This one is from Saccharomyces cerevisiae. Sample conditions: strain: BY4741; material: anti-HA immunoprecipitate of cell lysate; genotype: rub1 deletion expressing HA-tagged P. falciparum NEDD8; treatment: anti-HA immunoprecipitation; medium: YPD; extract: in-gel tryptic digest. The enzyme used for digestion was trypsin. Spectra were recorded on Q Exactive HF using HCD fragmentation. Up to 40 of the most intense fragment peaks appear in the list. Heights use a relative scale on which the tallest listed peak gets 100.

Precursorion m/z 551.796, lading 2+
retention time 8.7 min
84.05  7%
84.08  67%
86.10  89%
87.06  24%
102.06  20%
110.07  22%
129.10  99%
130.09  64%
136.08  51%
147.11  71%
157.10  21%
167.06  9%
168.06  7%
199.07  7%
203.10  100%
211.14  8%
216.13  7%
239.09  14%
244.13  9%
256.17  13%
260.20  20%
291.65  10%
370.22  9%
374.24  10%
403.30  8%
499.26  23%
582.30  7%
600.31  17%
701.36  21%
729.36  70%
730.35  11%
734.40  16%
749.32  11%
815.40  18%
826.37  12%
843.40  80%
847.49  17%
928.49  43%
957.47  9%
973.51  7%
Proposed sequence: RVNETENLK
Reliability: near certain
Modified residues: none
Monoisotopic mass: 1101.5778 Da
Share of listed intensity explained: 65%
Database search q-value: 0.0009
Taxon: Saccharomyces cerevisiae
Measured neutral mass: 1101.577 Da
Residues whose order the peaks leave open: R1-N3
Marked peaks: imm E-H2O 84.05, imm K-NH3 84.08, imm L/I 86.10, imm N 87.06, imm E 102.06, y1-H2O 129.10, y1-NH3 130.09, y1 147.11, y2 260.20, b5-H2O 2+ 291.65, b3 370.22, y3 374.24, b4 499.26, b5-H2O 582.30, b5 600.31, a6 701.36, b6 729.36, a7 815.40, b7-NH3 826.37, b7 843.40